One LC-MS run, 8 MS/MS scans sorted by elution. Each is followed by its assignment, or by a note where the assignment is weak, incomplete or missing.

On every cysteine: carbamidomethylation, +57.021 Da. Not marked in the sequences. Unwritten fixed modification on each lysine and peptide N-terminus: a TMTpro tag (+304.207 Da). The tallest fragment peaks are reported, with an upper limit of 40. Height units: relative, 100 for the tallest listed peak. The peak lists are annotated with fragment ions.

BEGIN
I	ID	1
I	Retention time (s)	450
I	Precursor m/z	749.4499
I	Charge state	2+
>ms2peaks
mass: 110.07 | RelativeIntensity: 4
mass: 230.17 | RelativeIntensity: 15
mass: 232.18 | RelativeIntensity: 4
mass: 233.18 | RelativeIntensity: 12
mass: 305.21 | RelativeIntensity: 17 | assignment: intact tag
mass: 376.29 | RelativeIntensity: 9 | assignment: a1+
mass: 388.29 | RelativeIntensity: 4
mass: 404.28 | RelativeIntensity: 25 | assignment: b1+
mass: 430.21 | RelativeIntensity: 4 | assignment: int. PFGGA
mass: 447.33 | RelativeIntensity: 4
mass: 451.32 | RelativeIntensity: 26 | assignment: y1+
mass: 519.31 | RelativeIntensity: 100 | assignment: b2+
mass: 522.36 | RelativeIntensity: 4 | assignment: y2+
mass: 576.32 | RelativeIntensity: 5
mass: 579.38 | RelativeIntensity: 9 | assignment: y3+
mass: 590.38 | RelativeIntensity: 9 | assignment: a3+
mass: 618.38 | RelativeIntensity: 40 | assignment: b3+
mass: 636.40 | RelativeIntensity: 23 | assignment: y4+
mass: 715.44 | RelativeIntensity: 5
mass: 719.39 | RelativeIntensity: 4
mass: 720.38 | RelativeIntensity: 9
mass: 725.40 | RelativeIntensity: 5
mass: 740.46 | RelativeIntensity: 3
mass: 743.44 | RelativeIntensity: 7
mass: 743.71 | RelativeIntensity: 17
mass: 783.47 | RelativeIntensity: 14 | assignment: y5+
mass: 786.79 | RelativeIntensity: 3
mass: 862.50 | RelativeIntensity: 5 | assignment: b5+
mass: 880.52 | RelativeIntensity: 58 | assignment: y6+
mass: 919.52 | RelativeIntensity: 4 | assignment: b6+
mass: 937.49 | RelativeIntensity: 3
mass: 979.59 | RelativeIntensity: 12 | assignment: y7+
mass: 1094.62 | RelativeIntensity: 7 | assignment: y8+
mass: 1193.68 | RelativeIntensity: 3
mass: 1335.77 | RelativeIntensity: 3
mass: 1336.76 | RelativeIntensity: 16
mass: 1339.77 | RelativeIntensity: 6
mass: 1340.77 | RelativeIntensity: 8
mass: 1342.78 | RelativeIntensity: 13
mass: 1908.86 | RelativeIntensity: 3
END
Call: VDVPFGGAK
Confidence in the match: 99%
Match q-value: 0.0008

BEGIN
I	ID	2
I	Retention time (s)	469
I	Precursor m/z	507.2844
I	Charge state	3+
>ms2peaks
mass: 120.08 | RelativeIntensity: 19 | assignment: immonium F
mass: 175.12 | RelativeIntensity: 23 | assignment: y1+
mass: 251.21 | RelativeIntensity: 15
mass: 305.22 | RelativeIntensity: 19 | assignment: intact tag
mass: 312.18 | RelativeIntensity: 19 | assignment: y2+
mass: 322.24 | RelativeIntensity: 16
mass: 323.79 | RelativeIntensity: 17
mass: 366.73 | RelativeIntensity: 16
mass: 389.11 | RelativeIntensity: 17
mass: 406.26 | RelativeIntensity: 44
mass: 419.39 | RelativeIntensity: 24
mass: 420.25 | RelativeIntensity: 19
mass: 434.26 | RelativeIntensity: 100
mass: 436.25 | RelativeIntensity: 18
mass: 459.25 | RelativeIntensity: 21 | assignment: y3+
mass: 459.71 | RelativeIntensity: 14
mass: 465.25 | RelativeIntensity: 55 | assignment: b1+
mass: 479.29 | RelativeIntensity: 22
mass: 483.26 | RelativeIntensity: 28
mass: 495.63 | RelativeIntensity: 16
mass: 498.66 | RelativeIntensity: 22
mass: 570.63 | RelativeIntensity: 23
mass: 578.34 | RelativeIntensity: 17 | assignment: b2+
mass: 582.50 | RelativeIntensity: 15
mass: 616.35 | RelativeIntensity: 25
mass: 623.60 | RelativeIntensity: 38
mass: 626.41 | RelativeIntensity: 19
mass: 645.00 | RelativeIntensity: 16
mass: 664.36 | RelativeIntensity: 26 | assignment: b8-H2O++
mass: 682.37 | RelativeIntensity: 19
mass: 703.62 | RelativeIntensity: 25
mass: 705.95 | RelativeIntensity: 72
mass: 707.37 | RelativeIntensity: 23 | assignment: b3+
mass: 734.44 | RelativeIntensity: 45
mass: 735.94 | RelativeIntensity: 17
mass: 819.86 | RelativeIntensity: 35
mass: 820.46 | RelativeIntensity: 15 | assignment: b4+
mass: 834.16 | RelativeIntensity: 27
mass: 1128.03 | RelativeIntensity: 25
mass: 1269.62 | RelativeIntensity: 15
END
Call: CLELQLFHR
Confidence in the match: 99%
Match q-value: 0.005 | Source protein: Spectrin alpha chain, non-erythrocytic 1 (SPTAN1, Q13813) | Protein's organism: Homo sapiens

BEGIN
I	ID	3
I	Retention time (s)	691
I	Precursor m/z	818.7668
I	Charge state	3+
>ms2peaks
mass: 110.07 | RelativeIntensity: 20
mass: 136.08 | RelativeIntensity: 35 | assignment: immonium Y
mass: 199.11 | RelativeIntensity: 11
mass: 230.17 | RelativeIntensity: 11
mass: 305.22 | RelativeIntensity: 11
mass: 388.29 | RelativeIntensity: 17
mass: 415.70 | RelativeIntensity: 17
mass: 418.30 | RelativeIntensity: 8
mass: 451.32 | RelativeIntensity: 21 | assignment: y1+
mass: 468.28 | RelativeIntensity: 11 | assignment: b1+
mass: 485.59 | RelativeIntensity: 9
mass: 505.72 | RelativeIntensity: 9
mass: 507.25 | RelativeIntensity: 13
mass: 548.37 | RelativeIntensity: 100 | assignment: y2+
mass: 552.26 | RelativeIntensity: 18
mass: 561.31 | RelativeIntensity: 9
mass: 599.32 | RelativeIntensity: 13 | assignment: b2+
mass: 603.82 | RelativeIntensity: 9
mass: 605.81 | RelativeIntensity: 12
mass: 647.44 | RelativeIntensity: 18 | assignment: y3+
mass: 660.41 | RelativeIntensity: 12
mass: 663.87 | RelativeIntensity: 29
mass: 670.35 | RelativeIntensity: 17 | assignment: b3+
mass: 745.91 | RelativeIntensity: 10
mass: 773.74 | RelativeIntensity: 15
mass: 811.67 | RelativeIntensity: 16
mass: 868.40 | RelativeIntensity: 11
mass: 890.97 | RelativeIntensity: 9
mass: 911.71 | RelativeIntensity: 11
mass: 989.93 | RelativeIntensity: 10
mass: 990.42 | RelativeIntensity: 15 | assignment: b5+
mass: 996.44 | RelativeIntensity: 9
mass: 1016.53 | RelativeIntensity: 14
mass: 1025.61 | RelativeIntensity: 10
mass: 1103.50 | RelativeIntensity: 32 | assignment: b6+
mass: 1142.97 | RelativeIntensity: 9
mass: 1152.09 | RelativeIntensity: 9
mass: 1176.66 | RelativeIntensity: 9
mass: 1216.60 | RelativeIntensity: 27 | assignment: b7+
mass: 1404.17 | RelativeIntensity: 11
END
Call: YMACCLLYRGDVVPK picked at isotope +1
Confidence in the match: 90%
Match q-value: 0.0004

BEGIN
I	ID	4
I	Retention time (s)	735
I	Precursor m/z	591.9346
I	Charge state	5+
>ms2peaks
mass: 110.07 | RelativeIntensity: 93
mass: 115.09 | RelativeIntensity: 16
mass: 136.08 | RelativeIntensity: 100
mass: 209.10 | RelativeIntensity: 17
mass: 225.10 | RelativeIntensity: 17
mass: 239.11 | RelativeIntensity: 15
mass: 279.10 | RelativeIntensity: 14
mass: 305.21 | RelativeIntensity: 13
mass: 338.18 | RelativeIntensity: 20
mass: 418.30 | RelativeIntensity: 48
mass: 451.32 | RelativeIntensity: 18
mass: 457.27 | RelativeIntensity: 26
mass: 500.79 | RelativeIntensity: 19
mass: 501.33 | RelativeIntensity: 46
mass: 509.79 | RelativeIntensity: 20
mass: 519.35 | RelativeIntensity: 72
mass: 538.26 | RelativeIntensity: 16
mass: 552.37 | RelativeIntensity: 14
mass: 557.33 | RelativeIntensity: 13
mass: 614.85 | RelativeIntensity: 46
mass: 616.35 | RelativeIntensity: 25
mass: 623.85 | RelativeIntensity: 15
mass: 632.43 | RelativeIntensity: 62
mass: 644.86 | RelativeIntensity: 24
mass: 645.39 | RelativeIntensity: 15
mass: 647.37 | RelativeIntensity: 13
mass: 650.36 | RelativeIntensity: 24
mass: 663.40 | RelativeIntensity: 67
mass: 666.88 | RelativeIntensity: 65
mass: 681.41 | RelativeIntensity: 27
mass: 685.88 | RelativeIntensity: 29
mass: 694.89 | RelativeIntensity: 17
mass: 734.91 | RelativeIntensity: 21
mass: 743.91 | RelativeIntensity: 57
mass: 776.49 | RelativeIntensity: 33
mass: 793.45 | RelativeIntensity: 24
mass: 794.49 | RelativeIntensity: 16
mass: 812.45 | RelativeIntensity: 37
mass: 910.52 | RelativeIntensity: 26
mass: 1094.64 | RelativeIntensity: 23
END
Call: unassigned

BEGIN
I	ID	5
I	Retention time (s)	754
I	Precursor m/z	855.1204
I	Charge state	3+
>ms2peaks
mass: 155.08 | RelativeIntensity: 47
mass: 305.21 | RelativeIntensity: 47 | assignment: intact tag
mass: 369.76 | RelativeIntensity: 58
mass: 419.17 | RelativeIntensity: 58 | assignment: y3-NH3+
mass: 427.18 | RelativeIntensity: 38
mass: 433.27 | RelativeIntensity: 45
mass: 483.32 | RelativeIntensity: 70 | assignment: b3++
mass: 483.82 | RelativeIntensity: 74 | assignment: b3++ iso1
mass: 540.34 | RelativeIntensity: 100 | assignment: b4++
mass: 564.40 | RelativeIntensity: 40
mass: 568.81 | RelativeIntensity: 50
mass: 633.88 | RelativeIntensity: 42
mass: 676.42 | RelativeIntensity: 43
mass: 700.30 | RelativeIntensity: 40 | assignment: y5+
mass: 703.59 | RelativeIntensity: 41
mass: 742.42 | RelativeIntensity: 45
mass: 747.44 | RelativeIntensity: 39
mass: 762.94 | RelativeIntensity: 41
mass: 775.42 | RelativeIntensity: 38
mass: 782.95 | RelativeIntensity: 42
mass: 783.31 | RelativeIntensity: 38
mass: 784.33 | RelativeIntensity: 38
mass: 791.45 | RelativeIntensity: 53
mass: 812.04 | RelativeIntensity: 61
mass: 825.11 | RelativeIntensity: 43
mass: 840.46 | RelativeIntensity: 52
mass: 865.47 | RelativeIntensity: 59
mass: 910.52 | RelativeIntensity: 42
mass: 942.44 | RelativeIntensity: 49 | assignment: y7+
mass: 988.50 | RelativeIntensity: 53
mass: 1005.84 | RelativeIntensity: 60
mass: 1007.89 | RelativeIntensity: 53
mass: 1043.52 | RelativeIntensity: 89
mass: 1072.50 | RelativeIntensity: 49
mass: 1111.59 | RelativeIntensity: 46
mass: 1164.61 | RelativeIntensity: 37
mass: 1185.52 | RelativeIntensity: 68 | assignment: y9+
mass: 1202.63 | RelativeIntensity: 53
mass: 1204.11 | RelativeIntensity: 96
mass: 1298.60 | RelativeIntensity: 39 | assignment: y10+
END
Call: KLDNWLNELETYCTR
Confidence in the match: 90%
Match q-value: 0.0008 | Source protein: Ras-related protein Rab-18 (RAB18, Q9NP72) | Protein's organism: Homo sapiens

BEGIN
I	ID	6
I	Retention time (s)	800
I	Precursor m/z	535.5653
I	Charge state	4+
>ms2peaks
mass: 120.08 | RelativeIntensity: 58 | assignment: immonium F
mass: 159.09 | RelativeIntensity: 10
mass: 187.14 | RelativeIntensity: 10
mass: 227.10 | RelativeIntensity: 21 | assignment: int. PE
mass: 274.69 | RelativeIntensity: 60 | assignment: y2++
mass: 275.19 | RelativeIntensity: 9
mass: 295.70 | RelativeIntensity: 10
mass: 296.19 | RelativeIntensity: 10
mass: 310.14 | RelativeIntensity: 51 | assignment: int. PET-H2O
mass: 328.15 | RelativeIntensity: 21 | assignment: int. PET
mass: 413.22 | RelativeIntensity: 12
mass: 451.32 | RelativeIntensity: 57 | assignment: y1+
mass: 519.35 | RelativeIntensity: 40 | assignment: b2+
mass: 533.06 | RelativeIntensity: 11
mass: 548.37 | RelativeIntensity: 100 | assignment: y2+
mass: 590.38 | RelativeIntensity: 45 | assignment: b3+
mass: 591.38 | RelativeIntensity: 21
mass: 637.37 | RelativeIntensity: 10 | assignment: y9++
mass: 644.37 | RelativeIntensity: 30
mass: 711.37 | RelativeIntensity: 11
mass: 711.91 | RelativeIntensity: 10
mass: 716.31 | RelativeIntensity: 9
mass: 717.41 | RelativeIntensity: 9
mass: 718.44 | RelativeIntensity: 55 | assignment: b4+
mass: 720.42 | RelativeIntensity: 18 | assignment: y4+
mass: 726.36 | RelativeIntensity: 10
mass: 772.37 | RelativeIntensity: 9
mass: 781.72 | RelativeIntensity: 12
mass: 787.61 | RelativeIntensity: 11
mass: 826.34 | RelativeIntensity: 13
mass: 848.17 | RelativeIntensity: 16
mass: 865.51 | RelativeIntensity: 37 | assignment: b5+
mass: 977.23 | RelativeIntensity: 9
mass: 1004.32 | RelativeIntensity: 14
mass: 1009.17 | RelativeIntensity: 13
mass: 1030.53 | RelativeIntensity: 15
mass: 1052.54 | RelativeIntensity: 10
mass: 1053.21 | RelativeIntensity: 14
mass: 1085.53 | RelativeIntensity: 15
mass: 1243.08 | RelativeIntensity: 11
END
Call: TLAQFPETLLGDPK picked at isotope +1
Confidence in the match: 99%
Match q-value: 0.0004 | Source protein: Potassium voltage-gated channel subfamily A member 2 (KCNA2, P16389) | Protein's organism: Homo sapiens

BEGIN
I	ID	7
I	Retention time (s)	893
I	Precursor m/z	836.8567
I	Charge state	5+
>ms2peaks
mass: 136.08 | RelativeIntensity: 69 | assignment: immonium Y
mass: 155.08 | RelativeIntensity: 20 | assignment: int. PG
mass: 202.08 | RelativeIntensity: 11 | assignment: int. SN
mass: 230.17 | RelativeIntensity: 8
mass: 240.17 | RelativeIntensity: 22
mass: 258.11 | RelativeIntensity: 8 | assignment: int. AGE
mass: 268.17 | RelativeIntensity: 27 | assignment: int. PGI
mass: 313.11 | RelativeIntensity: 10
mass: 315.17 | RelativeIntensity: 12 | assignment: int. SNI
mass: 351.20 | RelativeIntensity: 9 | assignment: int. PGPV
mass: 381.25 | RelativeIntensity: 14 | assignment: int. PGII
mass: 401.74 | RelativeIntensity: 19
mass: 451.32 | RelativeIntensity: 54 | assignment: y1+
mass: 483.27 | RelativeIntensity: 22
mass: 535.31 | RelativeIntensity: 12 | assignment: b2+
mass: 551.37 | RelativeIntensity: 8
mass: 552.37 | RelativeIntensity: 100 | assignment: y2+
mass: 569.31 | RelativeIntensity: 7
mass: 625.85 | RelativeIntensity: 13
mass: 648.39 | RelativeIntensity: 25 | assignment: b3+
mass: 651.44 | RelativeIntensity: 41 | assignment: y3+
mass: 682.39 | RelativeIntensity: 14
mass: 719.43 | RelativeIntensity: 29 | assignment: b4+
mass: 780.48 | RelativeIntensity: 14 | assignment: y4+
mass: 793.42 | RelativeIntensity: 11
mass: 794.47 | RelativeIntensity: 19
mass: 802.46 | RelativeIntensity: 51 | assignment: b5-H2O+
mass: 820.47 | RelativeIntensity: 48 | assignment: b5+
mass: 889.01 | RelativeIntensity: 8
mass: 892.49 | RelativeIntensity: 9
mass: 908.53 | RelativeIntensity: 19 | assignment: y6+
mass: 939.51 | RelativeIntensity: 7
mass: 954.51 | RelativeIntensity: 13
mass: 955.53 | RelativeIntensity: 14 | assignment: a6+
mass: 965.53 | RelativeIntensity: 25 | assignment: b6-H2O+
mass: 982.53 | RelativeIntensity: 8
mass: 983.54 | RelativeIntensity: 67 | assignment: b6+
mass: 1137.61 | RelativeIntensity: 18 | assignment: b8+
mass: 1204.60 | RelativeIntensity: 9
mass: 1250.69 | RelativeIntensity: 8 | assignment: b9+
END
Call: TELATYPGIIVSNICPGPVQSNIVENSLAGEVTK picked at isotope +1
Confidence in the match: 90%
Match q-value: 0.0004 | Source protein: Dehydrogenase/reductase SDR family member 7 (DHRS7, Q9Y394) | Protein's organism: Homo sapiens

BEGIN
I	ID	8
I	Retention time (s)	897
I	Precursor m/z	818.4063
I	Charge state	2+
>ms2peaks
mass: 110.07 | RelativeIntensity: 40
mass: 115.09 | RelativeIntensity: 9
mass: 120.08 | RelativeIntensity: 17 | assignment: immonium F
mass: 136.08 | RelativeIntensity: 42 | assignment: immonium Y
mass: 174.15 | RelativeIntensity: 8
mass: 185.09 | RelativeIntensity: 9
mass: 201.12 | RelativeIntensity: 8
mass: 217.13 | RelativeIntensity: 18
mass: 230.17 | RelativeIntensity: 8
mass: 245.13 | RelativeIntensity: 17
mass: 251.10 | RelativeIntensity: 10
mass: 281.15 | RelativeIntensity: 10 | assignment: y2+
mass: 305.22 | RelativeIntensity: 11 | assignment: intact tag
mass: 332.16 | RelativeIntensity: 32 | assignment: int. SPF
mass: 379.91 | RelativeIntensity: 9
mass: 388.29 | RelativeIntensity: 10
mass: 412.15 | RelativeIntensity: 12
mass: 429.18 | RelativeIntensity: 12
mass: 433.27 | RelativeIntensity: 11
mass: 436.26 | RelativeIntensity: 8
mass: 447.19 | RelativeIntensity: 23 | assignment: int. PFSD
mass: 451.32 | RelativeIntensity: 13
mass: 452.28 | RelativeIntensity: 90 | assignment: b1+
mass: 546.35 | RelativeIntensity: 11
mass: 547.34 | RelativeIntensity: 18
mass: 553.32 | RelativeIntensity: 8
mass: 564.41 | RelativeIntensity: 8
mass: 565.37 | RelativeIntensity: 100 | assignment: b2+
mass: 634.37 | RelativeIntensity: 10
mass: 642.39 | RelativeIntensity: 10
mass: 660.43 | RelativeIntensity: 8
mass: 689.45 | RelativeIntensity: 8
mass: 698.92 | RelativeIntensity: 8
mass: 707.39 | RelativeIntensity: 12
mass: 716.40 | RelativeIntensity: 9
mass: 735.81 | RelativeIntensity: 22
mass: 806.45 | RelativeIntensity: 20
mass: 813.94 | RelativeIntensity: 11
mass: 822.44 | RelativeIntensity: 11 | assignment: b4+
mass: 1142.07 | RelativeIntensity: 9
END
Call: FIPCSPFSDYV
Confidence in the match: 55%
Runners-up: something unlisted [45%]

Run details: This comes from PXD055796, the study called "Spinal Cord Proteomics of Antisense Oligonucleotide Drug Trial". The sample under study is from Homo sapiens. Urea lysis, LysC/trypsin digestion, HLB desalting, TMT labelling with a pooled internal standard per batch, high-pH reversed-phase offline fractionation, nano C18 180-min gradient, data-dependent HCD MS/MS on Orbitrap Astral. Sample details: run type: fraction series; material: spinal cord tissue; extract: high-pH reversed-phase peptide fraction; fraction: 06. Enzymatic digestion was performed using trypsin. Setup: Orbitrap Astral, HCD.